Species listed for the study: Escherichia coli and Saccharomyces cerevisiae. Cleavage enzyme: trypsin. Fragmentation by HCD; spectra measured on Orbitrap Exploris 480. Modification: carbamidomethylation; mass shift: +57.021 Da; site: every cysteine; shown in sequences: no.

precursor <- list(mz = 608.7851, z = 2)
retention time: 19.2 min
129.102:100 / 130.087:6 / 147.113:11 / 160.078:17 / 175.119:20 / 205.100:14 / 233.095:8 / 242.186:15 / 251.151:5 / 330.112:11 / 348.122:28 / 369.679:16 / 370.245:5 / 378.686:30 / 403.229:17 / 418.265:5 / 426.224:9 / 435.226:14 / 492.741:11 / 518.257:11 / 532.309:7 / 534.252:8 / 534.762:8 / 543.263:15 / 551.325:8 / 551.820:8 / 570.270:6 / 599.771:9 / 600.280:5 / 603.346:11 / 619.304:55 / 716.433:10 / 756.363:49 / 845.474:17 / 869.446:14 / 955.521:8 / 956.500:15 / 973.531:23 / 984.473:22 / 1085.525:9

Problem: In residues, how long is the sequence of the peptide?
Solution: 10 residues long.

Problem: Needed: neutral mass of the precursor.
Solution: First m/z − 1.00728, then × 2: 1215.556 Da.

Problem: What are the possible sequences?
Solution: MTDLHTDVER
Match probability: 0.99

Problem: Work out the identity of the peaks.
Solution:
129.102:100 [?] / 130.087:6 [?] / 147.113:11 [?] / 160.078:17 [?] / 175.119:20 [y_1] / 205.100:14 [a_2] / 233.095:8 [b_2] / 242.186:15 [?] / 251.151:5 [int. LH] / 330.112:11 [b_3-H2O] / 348.122:28 [b_3] / 369.679:16 [y_6-H2O++] / 370.245:5 [?] / 378.686:30 [y_6++] / 403.229:17 [y_3] / 418.265:5 [?] / 426.224:9 [y_7-H2O++] / 435.226:14 [y_7++] / 492.741:11 [y_8++] / 518.257:11 [y_4] / 532.309:7 [?] / 534.252:8 [?] / 534.762:8 [?] / 543.263:15 [y_9++] / 551.325:8 [?] / 551.820:8 [?] / 570.270:6 [?] / 599.771:9 [?] / 600.280:5 [?] / 603.346:11 [?] / 619.304:55 [y_5] / 716.433:10 [?] / 756.363:49 [y_6] / 845.474:17 [?] / 869.446:14 [y_7] / 955.521:8 [?] / 956.500:15 [?] / 973.531:23 [?] / 984.473:22 [y_8] / 1085.525:9 [y_9]

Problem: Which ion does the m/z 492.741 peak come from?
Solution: The signal at m/z 492.741 is annotated y_8++: the last 8 residues (DLHTDVER), charge 2+.

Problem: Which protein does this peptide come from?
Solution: Tyrosine recombinase XerC (xerC, Q8X4T6, Escherichia coli), residues 1 to 10.

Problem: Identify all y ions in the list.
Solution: y1, y3, y4, y5, y6, y7, y8 and y9.